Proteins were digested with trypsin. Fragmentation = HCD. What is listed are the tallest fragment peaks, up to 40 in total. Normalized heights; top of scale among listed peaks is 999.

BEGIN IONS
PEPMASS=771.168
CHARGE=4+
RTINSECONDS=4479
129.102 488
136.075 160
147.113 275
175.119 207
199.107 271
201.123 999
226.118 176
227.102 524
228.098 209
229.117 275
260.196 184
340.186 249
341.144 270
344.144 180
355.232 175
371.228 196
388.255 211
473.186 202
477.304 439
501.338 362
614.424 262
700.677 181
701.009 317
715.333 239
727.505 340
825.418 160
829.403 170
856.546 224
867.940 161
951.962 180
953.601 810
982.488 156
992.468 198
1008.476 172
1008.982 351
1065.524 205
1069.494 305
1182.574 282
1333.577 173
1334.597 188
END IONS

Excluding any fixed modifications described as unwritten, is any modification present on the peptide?
Yes (deamidation on Q20).

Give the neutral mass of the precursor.
Applying (m/z − 1.00728) × 4 yields 3080.643 Da.

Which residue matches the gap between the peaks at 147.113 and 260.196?
Delta = 113.083; match: leucine or isoleucine (L/I) (residue mass 113.084).

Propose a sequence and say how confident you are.
1. DLDELSRYPEDKITPENLPQ[+0.9840]ILLQLK: very high

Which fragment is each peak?
129.102 y1-18
136.075 Imm-Y
147.113 y1
199.107 int TP
201.123 a2
227.102 int PE
229.117 b2
260.196 y2
340.186 int LPQ[+0.9840]
341.144 int PEN
344.144 b3
355.232 int LLQ
371.228 y3-17
388.255 y3
473.186 b4
477.304 y8^2
501.338 y4
614.424 y5
727.505 y6
829.403 b7
856.546 y7
953.601 y8
992.468 b8
1008.476 b17^2
1008.982 b17^2 13C
1333.577 b11

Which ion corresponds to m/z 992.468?
What appears at m/z 992.468 is b8, namely the first 8 residues (DLDELSRY), charge 1+.

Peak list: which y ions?
y1, y2, y3, y4, y5, y6, y7 and y8.